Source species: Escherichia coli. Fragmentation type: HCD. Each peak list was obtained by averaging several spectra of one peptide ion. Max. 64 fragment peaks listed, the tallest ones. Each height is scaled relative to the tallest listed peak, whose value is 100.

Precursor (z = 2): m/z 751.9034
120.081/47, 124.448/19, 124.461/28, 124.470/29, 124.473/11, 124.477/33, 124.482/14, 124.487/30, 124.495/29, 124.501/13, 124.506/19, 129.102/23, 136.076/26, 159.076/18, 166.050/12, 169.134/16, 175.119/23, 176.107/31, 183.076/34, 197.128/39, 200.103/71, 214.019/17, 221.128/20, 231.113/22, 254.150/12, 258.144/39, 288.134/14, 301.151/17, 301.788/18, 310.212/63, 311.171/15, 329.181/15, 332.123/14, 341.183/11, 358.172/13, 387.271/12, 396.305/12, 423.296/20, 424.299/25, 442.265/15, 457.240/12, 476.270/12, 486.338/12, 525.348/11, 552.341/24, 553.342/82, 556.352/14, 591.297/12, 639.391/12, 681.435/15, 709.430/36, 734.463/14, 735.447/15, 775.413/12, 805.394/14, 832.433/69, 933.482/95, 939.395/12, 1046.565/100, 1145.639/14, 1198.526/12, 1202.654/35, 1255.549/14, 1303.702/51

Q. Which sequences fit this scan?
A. AQTGVLTGC[+57.0215]EVLVR [99%]

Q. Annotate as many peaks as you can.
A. y(1) 175.119, b(2)-NH3 183.076, b(2) 200.103, int TGV 258.144, b(3) 301.151, b(4) 358.172, y(3) 387.271, b(5) 457.240, y(4) 486.338, y(6) 775.413, y(7) 832.433, y(8) 933.482, y(9) 1046.565, y(10) 1145.639, y(11) 1202.654, y(12) 1303.702